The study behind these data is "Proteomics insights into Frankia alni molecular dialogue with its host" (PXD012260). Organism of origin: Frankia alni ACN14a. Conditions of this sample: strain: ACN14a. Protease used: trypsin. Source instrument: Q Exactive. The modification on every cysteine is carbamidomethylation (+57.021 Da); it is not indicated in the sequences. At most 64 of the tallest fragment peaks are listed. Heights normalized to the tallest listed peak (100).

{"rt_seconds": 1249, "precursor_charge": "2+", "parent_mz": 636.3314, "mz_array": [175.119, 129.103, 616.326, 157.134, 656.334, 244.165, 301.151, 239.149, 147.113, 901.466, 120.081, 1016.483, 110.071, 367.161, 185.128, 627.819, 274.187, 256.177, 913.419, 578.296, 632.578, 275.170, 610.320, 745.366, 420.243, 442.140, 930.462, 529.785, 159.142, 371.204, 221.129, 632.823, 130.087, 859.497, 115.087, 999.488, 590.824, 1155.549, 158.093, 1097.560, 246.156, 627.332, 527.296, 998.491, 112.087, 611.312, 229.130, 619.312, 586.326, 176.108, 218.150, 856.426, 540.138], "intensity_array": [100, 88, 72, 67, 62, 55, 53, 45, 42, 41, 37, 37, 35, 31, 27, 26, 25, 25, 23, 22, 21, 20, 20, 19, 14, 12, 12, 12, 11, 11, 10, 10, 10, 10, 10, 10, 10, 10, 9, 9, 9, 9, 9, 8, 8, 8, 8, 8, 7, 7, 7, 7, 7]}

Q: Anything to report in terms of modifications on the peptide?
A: Nope.

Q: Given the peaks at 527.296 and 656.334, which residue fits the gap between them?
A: The interval measures 129.038 and matches glutamate (E), residue mass 129.043.

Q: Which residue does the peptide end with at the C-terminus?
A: Arginine (R).

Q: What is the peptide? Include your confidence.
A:
#1 VRDGVEPCIAR: 99%

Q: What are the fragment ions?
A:
* 175.119 = y1
* 246.156 = y2
* 616.326 = y5
* 745.366 = y6
* 1016.483 = y9
* 256.177 = b2
* 371.204 = b3
* 527.296 = b5
* 656.334 = b6
* 913.419 = b8
* 158.093 = y1-NH3
* 229.130 = y2-NH3
* 1155.549 = y10-NH3
* 239.149 = b2-NH3
* 627.819 = precursor-NH3++
* 157.134 = int. IA-CO
* 185.128 = int. IA
* 112.087 = immonium R-NH3

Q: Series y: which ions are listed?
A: y1, y2, y5, y6 and y9.